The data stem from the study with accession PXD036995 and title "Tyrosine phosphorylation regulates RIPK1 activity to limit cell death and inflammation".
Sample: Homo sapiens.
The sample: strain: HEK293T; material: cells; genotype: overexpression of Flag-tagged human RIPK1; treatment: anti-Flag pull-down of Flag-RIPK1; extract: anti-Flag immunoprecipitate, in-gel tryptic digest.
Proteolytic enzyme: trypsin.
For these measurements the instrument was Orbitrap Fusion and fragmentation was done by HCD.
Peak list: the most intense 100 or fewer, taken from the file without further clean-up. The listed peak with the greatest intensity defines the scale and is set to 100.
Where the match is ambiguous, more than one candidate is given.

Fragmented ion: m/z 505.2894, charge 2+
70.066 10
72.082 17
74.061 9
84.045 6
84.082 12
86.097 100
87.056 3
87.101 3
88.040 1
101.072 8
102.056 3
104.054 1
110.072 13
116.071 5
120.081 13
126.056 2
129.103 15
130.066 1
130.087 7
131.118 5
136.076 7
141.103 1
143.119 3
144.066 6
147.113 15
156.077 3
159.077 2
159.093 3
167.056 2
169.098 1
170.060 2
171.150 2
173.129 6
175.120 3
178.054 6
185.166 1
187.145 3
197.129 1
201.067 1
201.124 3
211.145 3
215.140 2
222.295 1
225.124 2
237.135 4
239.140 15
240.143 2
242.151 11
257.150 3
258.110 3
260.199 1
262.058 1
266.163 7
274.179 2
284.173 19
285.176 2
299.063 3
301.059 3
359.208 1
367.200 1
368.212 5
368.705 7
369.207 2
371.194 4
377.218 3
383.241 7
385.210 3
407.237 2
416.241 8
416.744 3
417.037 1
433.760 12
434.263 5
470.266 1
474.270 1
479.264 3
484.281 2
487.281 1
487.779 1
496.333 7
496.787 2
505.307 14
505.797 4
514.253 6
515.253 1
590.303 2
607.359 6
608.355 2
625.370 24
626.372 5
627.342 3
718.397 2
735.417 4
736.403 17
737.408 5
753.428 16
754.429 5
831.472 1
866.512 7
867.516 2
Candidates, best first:
1. [Acetyl]-TLQELVHK [firm, 99%]
Molecular formula: C45H76N12O14 | Error: +3.8 ppm | Share of listed intensity explained: 73% | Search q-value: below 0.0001 | Source protein: Beta-alanine-activating enzyme (AASDH, Q4L235) | Protein's organism: Homo sapiens | Neutral mass: 1008.564 Da | Residues whose order the peaks leave open: none
Annotation:
147.113 y1
284.173 y2
383.241 y3
625.370 y5
753.428 y6
377.218 y6^2+
866.512 y7
433.760 y7^2+
144.066 b1
257.150 b2
385.210 b3
514.253 b4
627.342 b5
129.103 y1-18
130.087 y1-17
266.163 y2-18
607.359 y5-18
735.417 y6-18
736.403 y6-17
368.212 y6-18^2+
368.705 y6-17^2+
239.140 b2-18
367.200 b3-18
116.071 a1
237.135 VH internal
242.151 LQ internal
258.110 QE internal
371.194 LQE internal
470.266 QELV internal
479.264 ELVH internal
484.281 LQEL internal
72.082 imm. V
74.061 imm. T
84.045 imm. E-18
84.082 imm. K-17
86.097 imm. L/I
101.072 imm. Q
102.056 imm. E
110.072 imm. H
87.101 imm. L/I isotope
240.143 b2-18 isotope
285.176 y2 isotope
369.207 y6-17^2+ isotope
434.263 y7^2+ isotope
515.253 b4 isotope
626.372 y5 isotope
737.408 y6-17 isotope
754.429 y6 isotope
867.516 y7 isotope